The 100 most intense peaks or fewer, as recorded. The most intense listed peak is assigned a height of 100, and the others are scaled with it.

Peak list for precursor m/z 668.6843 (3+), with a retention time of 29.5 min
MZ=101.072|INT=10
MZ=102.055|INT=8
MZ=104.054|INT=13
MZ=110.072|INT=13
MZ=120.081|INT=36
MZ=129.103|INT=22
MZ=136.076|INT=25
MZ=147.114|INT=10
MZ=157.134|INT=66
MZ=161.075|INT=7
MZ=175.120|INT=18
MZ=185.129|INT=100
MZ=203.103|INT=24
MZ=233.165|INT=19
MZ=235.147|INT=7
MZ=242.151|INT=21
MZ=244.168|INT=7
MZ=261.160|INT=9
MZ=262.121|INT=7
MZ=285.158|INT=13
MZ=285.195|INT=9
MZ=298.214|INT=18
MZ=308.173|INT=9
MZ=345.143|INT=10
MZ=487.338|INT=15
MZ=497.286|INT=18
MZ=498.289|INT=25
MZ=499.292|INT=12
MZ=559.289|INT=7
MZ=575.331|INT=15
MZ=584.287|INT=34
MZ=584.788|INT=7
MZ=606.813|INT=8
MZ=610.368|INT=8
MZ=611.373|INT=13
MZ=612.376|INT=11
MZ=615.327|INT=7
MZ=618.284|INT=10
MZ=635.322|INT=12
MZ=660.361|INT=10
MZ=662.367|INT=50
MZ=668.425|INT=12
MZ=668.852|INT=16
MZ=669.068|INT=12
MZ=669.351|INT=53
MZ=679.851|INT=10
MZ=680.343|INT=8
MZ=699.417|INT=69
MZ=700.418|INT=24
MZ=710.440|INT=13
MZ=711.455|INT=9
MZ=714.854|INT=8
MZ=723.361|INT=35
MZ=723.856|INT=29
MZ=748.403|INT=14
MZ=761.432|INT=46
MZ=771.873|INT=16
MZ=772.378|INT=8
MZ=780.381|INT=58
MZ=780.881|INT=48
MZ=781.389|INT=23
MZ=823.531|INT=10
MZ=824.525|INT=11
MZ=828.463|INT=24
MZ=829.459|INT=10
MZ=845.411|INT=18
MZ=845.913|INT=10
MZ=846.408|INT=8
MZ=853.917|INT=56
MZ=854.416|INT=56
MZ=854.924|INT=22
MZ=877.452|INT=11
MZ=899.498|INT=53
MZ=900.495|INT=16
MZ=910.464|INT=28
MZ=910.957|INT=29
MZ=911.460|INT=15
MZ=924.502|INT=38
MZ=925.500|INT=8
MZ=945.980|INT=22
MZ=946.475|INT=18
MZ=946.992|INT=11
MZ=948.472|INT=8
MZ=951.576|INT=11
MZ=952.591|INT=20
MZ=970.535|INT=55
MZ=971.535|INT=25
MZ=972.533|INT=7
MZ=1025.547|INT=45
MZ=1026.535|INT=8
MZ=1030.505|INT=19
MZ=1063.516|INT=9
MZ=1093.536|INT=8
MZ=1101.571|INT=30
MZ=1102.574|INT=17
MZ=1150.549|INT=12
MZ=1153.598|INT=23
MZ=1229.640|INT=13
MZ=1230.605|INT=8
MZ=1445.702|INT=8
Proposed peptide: LALFNSEQMAAEPDKIAR
Reliability: 99%
Mods: none
Molecular formula: C87H142N24O28S
Intensity explained: 56%
Bond coverage: 14 of 17
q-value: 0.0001
Protein match: Cyclic nucleotide-binding domain-containing protein (SAMN02745219_00165, A0A1M6AJ54)
Residues whose order the peaks leave open: P13-D14, K15-A17
Marked peaks: 101.072 [immonium Q], 102.055 [immonium E], 104.054 [immonium M], 120.081 [immonium F], 157.134 [a2+], 175.120 [y1+], 185.129 [b2+], 233.165 [internal LF-CO], 244.168 [y4++], 261.160 [internal LF], 262.121 [internal FN], 298.214 [b3+], 345.143 [internal SEQ], 487.338 [y4+], 606.813 [y11-NH3++], 615.327 [y11++], 679.851 [y12++], 699.417 [y6+], 700.418 [y6+ isotope], 714.854 [y13-NH3++], 723.361 [y13++], 771.873 [y14-NH3++], 772.378 [y14-NH3++ isotope], 780.381 [y14++], 780.881 [y14++ isotope], 781.389 [y14++ 2nd isotope], 828.463 [y7+], 829.459 [y7+ isotope], 845.411 [y15-NH3++], 845.913 [y15-NH3++ isotope], 846.408 [y15-NH3++ 2nd isotope], 853.917 [y15++], 854.416 [y15++ isotope], 854.924 [y15++ 2nd isotope], 899.498 [y8+], 900.495 [y8+ isotope], 910.464 [y16++], 945.980 [y17++], 946.475 [y17++ isotope], 970.535 [y9+], 971.535 [y9+ isotope], 972.533 [y9+ 2nd isotope], 1101.571 [y10+], 1102.574 [y10+ isotope], 1229.640 [y11+], 1445.702 [y13+]

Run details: Biological source: Desulfofundulus sp. TPOSR. The sample: strain: TPOSR (DSM 110707); genome: GCF_011393055.1; material: cells; treatment: lactate (20 mM) as electron donor; time: mid-exponential phase. The protease here was trypsin. Fragmentation was carried out by HCD, with Orbitrap Exploris 480 as the instrument.